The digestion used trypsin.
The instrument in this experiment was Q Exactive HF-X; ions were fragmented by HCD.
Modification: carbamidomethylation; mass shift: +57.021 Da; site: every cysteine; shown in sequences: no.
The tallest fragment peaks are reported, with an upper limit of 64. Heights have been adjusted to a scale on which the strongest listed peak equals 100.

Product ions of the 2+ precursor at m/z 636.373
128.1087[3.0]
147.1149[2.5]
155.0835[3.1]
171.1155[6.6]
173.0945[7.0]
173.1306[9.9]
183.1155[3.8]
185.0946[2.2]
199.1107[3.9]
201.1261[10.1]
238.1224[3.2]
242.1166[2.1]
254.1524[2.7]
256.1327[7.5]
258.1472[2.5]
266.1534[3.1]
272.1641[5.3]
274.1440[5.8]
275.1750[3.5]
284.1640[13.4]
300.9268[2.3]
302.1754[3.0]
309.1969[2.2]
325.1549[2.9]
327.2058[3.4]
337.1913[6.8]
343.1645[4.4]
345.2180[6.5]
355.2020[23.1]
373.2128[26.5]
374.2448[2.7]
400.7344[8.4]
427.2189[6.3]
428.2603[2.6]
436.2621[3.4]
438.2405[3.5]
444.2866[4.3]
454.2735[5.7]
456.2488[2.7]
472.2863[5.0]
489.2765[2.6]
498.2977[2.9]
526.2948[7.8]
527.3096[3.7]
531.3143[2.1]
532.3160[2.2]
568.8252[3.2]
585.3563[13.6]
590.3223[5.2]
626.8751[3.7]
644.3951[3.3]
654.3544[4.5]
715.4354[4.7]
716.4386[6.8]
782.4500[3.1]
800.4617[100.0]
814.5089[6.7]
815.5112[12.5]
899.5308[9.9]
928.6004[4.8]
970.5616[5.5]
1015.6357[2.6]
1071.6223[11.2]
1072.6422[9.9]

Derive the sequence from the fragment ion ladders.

Neutral precursor mass: 1270.731 Da, from m/z 636.373 at charge 2+.

The y ladder begins at 19.018 (water plus a proton) and is read from the C-terminus:
y1 147.1149: +128.0971 = K
y2 275.1750: +128.0601 = Q
y3 374.2448: +99.0698 = V
y4 489.2765: +115.0317 = D
y5 590.3223: +101.0458 = T
y7 800.4617: +210.1394 = possibly L/I + P
y8 899.5308: +99.0691 = V
y9 970.5616: +71.0308 = A
y10 1071.6223: +101.0607 = T
What is left from the last y ion to MH+: 200.12 = possibly L/I + S, or T + V

b ions, from the N-terminus, starting at a proton (1.007):
b2 201.1261: +200.1188 = possibly L/I + S, or T + V
b3 302.1754: +101.0493 = T
b4 373.2128: +71.0374 = A
b5 472.2863: +99.0735 = V

From these steps alone: [gap 200.1188]TAV[gap 210.1394]TDVQK.

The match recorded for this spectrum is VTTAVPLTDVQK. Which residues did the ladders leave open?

The gap of 200.1188 is VT, calculated 200.116.
The gap of 210.1394 is PL, calculated 210.137.
Its calculated mass is 1270.713 Da, and the precursor gives 1270.731.

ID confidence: firm, 99%
Peak assignments: y1 (147.1149); int TA-H2O (155.0835); int AV (171.1155); int TA (173.0945); a2 (173.1306); b2-H2O (183.1155); b2 (201.1261); int TAV-H2O (254.1524); y2-NH3 (258.1472); int TAV (272.1641); int TTA (274.1440); y2 (275.1750); b3-H2O (284.1640); b3 (302.1754); a4 (345.2180); b4-H2O (355.2020); b4 (373.2128); y3 (374.2448); y7^2 (400.7344); a5 (444.2866); b5-H2O (454.2735); b5 (472.2863); y4 (489.2765); int PLTDV (526.2948); y10-H2O^2 (527.3096); y5 (590.3223); int PLTDVQ (654.3544); y7-H2O (782.4500); y7 (800.4617); y8 (899.5308); y9 (970.5616); y10 (1071.6223)
Probable co-eluting peptide: TPGSIVAIRPMK [z=2] - b2 (199.1107); b3 (256.1327); b4 (343.1645); b5 (456.2488); y4 (531.3143); y5 (644.3951); y6 (715.4354); y7 (814.5089)